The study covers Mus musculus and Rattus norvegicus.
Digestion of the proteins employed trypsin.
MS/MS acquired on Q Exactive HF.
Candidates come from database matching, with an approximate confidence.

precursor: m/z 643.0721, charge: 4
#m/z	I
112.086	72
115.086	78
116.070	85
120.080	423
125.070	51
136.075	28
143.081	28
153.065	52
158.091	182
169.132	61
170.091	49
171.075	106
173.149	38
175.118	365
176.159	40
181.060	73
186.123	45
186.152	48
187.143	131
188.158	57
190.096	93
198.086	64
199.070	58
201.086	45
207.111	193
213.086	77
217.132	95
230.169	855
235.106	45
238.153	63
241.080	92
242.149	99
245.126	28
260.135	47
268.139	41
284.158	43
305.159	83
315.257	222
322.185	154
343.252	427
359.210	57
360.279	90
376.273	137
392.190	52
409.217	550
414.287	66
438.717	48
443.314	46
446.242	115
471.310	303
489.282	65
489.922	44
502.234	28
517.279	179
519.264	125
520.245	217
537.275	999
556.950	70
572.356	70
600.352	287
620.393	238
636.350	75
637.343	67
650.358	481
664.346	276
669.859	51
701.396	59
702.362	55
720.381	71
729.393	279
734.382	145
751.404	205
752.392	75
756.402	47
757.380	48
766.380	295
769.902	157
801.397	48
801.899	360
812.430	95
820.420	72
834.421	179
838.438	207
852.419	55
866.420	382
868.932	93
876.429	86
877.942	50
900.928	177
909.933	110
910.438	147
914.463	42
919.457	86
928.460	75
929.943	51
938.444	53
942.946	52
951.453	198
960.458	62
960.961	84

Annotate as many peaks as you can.
175.118 -> y1+; 322.185 -> y2+; 409.217 -> y3+; 537.275 -> y4+; 650.358 -> y5+; 751.404 -> y6+; 838.438 -> y7+; 343.252 -> b1+; 471.310 -> b2+; 600.352 -> b3+; 729.393 -> b4+; 876.429 -> b5+; 637.343 -> b8++; 766.380 -> b10++; 801.899 -> b11++; 866.420 -> b12++; 909.933 -> b13++; 960.458 -> b14++; 158.091 -> y1-NH3+; 305.159 -> y2-NH3+; 392.190 -> y3-NH3+; 519.264 -> y4-H2O+; 520.245 -> y4-NH3+; 260.135 -> y4-H2O++; 734.382 -> y6-NH3+; 820.420 -> y7-H2O+; 812.430 -> b5-CH4SO+; 757.380 -> b10-H2O++; 900.928 -> b13-H2O++; 951.453 -> b14-H2O++; 315.257 -> a1+; 443.314 -> a2+; 572.356 -> a3+; 701.396 -> a4+; 201.086 -> EA internal; 207.111 -> SF-CO internal; 235.106 -> SF internal; 242.149 -> LQ internal; 112.086 -> imm(R-NH3); 120.080 -> imm(F); 230.169 -> cleaved tag; 910.438 -> b13++ 13C; 960.961 -> b14++ 13C

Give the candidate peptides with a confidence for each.
[TMT6plex]-LQEEM[Oxidation]LQREEAESTLQSFR
Confidence: confident, 99%
Alternative assignments: none

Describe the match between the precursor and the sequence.
Taking 643.0746 as the calculated m/z, the error equals -3.9 ppm.

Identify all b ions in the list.
b1, b2, b3, b4, b5, b8, b10, b11, b12, b13 and b14.

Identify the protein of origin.
Vimentin (Vim, P20152, Mus musculus), residues 189 to 207; the same sequence is also encoded elsewhere (other genes: 1).